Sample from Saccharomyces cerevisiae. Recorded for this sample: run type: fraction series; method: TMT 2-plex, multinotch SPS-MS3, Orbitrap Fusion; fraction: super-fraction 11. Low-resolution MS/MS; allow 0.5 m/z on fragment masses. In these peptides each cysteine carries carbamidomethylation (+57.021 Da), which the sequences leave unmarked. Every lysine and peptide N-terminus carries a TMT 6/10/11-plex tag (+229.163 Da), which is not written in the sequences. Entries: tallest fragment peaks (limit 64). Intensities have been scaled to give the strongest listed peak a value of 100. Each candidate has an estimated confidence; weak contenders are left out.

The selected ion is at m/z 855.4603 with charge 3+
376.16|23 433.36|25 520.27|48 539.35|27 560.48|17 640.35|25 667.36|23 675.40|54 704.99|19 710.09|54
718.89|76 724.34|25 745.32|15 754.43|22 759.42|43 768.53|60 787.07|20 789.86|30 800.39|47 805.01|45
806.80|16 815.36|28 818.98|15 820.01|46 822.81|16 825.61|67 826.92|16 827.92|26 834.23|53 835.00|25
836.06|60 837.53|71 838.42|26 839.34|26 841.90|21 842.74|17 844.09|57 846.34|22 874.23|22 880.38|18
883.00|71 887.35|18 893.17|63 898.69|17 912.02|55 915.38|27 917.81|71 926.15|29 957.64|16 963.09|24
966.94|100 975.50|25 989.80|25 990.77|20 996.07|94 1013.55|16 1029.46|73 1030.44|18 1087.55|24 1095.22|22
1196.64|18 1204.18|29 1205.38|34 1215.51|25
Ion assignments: 376.16 (y1), 539.35 (y2), 560.48 (b6²⁺), 640.35 (y3), 675.40 (b8²⁺), 718.89 (b9²⁺), 768.53 (b10²⁺), 800.39 (y4), 825.61 (b11²⁺), 883.00 (b12²⁺), 915.38 (y5), 963.09 (b13²⁺), 989.80 (y15²⁺), 1013.55 (b14²⁺), 1029.46 (y6), 1030.44 (y6 isotope), 1095.22 (b15²⁺), 1215.51 (y8)
Best match: KGLNFTTESVNDCTYK, near certain, 99%
PTMs: only the fixed ones; Formula: C104[13C]12H185N24[15N]3O35S; Calculated mass: 2563.3561 Da; Error: +1.2 ppm; Bond coverage: 10 of 15; Protein's organism: Saccharomyces cerevisiae